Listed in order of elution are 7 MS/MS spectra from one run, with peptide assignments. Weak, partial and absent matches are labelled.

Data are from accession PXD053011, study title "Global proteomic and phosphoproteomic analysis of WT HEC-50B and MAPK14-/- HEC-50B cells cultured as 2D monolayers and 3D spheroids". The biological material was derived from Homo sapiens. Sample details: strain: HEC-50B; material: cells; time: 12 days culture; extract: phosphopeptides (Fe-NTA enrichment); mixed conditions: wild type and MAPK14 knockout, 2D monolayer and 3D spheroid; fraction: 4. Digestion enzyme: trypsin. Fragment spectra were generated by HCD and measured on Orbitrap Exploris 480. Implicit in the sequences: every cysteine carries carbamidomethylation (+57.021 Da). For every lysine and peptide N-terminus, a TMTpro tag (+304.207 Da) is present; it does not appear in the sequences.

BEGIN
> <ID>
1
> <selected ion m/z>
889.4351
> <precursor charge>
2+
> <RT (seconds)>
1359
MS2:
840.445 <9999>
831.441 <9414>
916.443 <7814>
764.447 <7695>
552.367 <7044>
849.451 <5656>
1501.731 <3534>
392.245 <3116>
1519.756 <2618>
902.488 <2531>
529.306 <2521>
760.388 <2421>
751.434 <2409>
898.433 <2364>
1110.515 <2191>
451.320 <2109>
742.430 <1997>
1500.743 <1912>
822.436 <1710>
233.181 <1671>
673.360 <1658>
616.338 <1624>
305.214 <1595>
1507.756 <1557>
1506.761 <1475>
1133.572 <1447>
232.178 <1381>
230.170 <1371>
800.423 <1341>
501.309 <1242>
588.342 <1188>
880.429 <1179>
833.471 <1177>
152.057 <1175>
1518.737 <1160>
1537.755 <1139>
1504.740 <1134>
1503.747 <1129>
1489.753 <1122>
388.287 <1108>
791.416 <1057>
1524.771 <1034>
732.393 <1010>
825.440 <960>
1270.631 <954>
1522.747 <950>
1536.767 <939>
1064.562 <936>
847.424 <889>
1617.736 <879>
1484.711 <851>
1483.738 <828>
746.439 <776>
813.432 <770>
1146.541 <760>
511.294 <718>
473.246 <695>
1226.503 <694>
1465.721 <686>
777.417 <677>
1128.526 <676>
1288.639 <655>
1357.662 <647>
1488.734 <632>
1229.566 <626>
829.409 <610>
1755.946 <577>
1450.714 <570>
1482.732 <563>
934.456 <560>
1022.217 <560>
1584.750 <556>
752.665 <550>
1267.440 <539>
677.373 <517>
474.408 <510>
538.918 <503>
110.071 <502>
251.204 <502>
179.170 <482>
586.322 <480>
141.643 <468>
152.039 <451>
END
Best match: SHSGSSS[Phospho]PDTK (near certain, 99%)
Peaks accounted for: immonium H (110.071); whole tag (305.214); b1 (392.245); y1 (451.320); a2 (501.309); b2-H2O (511.294); b2 (529.306); y2 (552.367); a3 (588.342); b3 (616.338); b4 (673.360); a5 (732.393); y4-H2O (746.439); b5 (760.388); y4 (764.447); b6-H2O (829.409); y5-H3PO4 (833.471); p-H3PO4 2+ (840.445); b6 (847.424); p-H2O 2+ (880.429); b7-H3PO4 (916.443); y8-H3PO4 (1064.562); b9-H3PO4 (1128.526); b9 (1226.503); b10-H3PO4 (1229.566); y10-H3PO4 (1288.639)

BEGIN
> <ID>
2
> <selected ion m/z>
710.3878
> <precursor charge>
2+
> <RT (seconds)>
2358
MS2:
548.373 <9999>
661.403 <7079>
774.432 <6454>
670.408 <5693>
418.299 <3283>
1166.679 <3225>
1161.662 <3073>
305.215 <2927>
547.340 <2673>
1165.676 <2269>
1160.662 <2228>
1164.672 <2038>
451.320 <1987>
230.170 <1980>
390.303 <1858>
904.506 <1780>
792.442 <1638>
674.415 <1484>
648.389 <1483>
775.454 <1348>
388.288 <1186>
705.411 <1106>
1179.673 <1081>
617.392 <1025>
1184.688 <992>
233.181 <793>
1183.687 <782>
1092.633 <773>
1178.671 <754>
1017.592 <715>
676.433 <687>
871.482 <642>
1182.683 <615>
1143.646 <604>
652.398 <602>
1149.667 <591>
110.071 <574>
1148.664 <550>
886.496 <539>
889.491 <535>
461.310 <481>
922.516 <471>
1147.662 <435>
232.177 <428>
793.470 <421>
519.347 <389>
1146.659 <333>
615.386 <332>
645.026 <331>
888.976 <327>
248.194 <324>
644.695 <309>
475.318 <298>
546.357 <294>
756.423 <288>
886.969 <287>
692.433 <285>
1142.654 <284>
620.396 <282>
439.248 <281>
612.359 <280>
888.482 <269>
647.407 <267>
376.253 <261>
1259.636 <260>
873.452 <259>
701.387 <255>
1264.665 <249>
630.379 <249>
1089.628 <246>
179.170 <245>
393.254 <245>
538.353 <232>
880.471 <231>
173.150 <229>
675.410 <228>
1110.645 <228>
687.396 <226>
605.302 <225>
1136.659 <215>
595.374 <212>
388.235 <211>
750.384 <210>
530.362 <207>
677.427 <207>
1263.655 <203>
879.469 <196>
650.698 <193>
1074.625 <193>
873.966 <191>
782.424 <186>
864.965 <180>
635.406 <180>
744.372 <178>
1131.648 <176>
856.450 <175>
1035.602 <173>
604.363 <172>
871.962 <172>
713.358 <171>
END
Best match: IETGS[Phospho]PK (near certain, 99%)
Peaks accounted for: whole tag (305.215); y5-H3PO4 2+ (388.235); a1 (390.303); b1 (418.299); y1 (451.320); a2 (519.347); y2-H2O (530.362); b2 (547.340); y2 (548.373); y3-H3PO4 (617.392); a3 (620.396); b3-H2O (630.379); b3 (648.389); p-H3PO4 2+ (661.403); y4-H3PO4 (674.415); b4-H2O (687.396); p-H2O 2+ (701.387); b4 (705.411); b5-H3PO4 (774.432); b6-H3PO4 (871.482); y6-H3PO4 (904.506)

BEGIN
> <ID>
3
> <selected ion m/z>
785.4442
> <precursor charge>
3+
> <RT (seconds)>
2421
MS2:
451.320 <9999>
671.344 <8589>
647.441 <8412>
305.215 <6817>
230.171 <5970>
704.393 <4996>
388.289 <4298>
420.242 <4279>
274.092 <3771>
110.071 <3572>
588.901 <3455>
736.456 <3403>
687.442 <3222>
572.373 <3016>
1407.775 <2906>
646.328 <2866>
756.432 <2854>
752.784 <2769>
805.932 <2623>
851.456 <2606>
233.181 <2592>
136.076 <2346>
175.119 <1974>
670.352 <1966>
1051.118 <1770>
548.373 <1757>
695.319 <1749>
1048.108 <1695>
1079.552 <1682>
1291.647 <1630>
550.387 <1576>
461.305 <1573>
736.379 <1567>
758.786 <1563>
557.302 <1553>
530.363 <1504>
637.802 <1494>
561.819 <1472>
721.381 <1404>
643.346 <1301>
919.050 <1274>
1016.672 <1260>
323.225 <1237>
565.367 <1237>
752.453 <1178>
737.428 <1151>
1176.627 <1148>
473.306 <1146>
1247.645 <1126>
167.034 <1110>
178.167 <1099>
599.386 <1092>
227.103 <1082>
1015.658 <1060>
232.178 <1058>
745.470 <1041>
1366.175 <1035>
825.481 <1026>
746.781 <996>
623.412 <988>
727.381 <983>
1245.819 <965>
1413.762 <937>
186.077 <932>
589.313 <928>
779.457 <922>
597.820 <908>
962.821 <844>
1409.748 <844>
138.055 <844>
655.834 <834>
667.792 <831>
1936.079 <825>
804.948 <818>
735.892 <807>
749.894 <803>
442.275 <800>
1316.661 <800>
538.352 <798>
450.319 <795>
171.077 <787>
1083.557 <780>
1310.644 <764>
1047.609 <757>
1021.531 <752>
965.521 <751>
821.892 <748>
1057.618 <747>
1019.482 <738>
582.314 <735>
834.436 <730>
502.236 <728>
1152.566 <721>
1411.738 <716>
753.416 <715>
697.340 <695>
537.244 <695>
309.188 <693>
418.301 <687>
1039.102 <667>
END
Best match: DHNIPES[Phospho]PKPVK with an M+1 precursor (near certain, 99%)
Peaks accounted for: immonium H (110.071); whole tag (305.215); b1 (420.242); y1 (451.320); y2 (550.387); b2 (557.302); y5 2+ (588.901); y6-H3PO4 2+ (623.412); a3 (643.346); y3 (647.441); b3 (671.344); y8-H3PO4 2+ (736.456); p-H3PO4 3+ (752.453); p-H3PO4 3+ M+1 (752.784); b9-H3PO4 2+ (804.948); b7-H3PO4 (1079.552); y6-H3PO4 (1245.819)

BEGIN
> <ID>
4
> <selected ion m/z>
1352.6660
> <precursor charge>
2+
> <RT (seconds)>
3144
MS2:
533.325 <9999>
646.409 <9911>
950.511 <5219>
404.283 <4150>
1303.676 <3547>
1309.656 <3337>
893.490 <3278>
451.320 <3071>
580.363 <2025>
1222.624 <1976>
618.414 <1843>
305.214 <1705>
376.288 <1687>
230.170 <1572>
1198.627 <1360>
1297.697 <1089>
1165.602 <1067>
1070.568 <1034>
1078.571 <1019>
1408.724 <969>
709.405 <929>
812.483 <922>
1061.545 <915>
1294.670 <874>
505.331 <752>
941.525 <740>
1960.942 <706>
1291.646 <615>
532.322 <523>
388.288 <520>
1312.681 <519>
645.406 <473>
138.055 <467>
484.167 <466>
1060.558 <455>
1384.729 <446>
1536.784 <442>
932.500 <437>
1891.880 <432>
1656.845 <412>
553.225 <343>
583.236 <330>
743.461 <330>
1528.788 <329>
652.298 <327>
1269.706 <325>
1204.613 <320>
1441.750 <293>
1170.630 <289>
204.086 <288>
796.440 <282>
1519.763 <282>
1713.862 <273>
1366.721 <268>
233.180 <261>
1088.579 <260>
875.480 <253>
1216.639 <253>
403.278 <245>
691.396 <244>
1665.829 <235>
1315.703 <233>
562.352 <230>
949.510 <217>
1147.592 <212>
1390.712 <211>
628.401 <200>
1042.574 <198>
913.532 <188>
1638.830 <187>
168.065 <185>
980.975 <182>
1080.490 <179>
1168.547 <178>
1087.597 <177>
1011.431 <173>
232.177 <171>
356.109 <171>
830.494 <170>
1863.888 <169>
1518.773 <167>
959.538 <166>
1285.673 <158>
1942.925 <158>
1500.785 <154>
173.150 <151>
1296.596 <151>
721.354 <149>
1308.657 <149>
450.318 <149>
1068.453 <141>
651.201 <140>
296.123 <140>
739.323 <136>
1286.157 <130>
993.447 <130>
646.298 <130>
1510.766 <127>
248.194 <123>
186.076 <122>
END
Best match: VELPS[Phospho]EEQVSGSQGPSEEK (near certain, 99%)
Peaks accounted for: whole tag (305.214); a1 (376.288); b1 (404.283); y1 (451.320); a2 (505.331); b2 (533.325); y2-H2O (562.352); y2 (580.363); a3 (618.414); b3-H2O (628.401); b3 (646.409); internal-PS[Phospho]EEQ (651.201); y3-H2O (691.396); y3 (709.405); b4 (743.461); y4 (796.440); b5-H3PO4 (812.483); y5-H2O (875.480); y5 (893.490); y6-H2O (932.500); b6-H3PO4 (941.525); y6 (950.511); y16-H3PO4 2+ (980.975); y7-H2O (1060.558); y7-NH3 (1061.545); b7-H3PO4 (1070.568); y7 (1078.571); y8-H2O (1147.592); y8 (1165.602); b7 (1168.547); b8-H3PO4 (1198.627); y9-H2O (1204.613); y9 (1222.624); y10-H2O (1291.646); b8 (1296.596); b9-H3PO4 (1297.697); p-H3PO4 2+ (1303.676); y10 (1309.656); b10-H3PO4 (1384.729); y11-H2O (1390.712); y11 (1408.724); b11-H3PO4 (1441.750); y12-H2O (1518.773); y12-NH3 (1519.763); b12-H3PO4 (1528.788); y12 (1536.784); b13-H3PO4 (1656.845); y13 (1665.829); b14-H3PO4 (1713.862); y15-H3PO4 (1863.888); b15-NH3 (1891.880); y16-H3PO4 (1960.942)

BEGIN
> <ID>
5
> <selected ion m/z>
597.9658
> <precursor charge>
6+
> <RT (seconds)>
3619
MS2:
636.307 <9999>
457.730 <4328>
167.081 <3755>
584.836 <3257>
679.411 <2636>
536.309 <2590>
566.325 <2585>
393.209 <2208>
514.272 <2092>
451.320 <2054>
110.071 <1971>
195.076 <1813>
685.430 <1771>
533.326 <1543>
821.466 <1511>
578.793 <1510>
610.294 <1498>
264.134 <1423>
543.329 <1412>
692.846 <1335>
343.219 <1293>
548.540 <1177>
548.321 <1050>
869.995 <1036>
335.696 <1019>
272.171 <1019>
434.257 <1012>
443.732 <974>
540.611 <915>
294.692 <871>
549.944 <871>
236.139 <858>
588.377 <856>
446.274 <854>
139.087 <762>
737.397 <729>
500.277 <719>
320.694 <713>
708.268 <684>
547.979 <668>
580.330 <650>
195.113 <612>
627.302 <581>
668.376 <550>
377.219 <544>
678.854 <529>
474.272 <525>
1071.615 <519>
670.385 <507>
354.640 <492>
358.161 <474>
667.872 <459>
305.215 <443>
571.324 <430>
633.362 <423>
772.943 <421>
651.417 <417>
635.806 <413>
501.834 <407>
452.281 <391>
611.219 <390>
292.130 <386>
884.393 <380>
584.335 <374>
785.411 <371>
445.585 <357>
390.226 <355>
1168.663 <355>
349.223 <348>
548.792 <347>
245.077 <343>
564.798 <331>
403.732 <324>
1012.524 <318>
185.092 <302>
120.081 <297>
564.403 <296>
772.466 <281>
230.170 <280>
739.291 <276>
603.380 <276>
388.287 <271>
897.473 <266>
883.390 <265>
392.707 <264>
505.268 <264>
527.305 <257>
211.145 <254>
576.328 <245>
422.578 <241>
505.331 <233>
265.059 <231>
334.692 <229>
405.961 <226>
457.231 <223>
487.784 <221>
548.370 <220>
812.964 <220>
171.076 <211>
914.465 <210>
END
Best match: EVHDELEDLPS[Phospho]PPPPLS[Phospho]PPPTTSPHK with an M+1 precursor (near certain, 99%)
Peaks accounted for: immonium H (110.071); internal-SP-H2O (167.081); internal-SP (185.092); internal-PP (195.113); internal-LP (211.145); internal-DE (245.077); internal-PS[Phospho] (265.059); y2 2+ (294.692); whole tag (305.215); b3 2+ (335.696); y3 2+ (343.219); internal-DEL (358.161); y8 3+ (390.226); b4 2+ (393.209); y9 3+ (422.578); b1 (434.257); y1 (451.320); b5 2+ (457.730); y6 2+ (487.784); b6-H2O 2+ (505.268); a2 (505.331); b6 2+ (514.272); y7-H2O 2+ (527.305); b2 (533.326); y7 2+ (536.309); y8-NH3 2+ (576.328); b7 2+ (578.793); y8 2+ (584.836); y2 (588.377); b8-H2O 2+ (627.302); y9 2+ (633.362); b8 2+ (636.307); y10-H3PO4 2+ (667.872); y10-H3PO4 2+ M+1 (668.376); b3 (670.385); y3 (685.430); b9 2+ (692.846); y4 (772.466); y12-H3PO4 2+ (772.943); b4 (785.411); y13-H3PO4 2+ (821.466); y14-H3PO4 2+ (869.995); y7 (1071.615); y8 (1168.663)

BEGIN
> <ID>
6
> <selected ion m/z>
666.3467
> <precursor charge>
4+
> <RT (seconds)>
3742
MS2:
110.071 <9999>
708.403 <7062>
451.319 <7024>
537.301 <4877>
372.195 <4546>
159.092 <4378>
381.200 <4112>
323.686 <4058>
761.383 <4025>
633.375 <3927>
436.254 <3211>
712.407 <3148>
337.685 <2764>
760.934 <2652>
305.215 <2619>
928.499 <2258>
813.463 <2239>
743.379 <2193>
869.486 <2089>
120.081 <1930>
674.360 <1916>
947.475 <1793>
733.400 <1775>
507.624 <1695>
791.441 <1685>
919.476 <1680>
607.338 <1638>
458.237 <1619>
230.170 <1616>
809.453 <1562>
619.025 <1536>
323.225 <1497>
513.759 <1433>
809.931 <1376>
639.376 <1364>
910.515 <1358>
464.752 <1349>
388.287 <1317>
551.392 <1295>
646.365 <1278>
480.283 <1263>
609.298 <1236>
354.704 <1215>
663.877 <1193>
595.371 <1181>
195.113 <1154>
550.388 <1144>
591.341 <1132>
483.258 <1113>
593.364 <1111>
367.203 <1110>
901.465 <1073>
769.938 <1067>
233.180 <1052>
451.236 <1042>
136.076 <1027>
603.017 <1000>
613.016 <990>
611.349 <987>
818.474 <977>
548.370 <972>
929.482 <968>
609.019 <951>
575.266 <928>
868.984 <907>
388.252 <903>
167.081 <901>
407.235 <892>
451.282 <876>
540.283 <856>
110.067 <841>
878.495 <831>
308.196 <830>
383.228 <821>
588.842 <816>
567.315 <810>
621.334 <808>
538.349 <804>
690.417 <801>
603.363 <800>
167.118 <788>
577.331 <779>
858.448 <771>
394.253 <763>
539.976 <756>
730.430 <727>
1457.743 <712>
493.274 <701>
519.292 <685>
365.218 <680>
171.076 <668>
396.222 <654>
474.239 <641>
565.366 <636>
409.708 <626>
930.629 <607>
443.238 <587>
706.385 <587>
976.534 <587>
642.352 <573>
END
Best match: MTHSWPPPLTAIHT[Phospho]PCK (near certain, 99%)
Peaks accounted for: immonium H (110.071); immonium W (159.092); internal-PP-CO (167.118); internal-PP (195.113); whole tag (305.215); internal-PPL (308.196); b3 2+ (337.685); y3 2+ (354.704); b4-H2O 2+ (372.195); b4 2+ (381.200); internal-PLTA (383.228); y4-H3PO4 2+ (396.222); b1 (436.254); y1 (451.319); y5-H3PO4 2+ (464.752); b5 2+ (474.239); internal-PPLTA (480.283); b6-H2O 2+ (513.759); b2-H2O (519.292); b2 (537.301); y11 3+ (540.283); internal-PPPLTA (577.331); internal-PPLTAI (593.364); y8-H3PO4 2+ (607.338); y2 (611.349); internal-PLTAIH (633.375); a3 (646.365); y9-H3PO4 2+ (663.877); b3 (674.360); y3 (708.403); y10-H3PO4 2+ (712.407); b4-H2O (743.379); y11-H3PO4 2+ (760.934); y4-H3PO4 (791.441); y12-H3PO4 2+ (809.453); y12 2+ (858.448); a5 (919.476); y5-H3PO4 (928.499); b5 (947.475)

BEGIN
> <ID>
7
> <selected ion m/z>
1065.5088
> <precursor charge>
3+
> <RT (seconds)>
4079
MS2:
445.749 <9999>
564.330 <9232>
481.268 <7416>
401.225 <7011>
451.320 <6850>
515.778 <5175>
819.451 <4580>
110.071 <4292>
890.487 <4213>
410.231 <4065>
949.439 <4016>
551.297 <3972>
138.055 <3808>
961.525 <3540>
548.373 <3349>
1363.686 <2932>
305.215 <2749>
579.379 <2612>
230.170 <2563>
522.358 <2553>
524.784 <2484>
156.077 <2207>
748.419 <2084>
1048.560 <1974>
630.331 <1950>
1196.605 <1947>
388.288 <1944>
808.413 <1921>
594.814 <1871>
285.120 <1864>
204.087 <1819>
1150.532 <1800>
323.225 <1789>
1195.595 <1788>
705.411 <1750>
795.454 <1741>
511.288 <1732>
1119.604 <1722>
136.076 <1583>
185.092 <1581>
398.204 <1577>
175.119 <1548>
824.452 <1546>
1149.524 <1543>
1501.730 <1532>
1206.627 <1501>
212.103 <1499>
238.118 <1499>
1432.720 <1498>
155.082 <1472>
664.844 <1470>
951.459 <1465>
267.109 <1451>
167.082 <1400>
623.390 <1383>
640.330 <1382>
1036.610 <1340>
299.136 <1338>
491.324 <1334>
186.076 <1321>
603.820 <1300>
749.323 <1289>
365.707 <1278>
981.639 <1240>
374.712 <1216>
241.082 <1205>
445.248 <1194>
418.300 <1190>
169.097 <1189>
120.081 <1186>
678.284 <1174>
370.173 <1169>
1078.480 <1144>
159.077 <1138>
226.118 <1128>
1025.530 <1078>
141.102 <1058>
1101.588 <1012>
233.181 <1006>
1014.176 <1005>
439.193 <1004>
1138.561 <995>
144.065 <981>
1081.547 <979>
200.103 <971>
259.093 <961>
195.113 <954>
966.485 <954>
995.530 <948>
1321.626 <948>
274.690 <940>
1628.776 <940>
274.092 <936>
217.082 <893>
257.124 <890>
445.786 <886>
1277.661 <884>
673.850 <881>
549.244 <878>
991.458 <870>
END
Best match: STAPSAAASASAS[Phospho]AAASSPAGGGAEALELLEH (toss-up, 45%) / STAPSAAASASASAAASS[Phospho]PAGGGAEALELLEH (toss-up, 40%) / STAPSAAASASASAAAS[Phospho]SPAGGGAEALELLEH (long shot, 5%)
Peaks accounted for (first sequence): immonium H (110.071); y1 (156.077); internal-PAG (226.118); y2-H2O (267.109); y2 (285.120); whole tag (305.215); y3 (398.204); y4 (511.288); b3 (564.330); y5 (640.330); b5 (748.419); b6 (819.451); y7 (824.452); b7 (890.487); b8 (961.525); b9 (1048.560); y10 (1081.547); b10-H2O (1101.588); b10 (1119.604); y11 (1138.561); y12 (1195.595); y12 M+1 (1196.605); b11 (1206.627); b12 (1277.661); y14 (1363.686); y15-H2O (1432.720)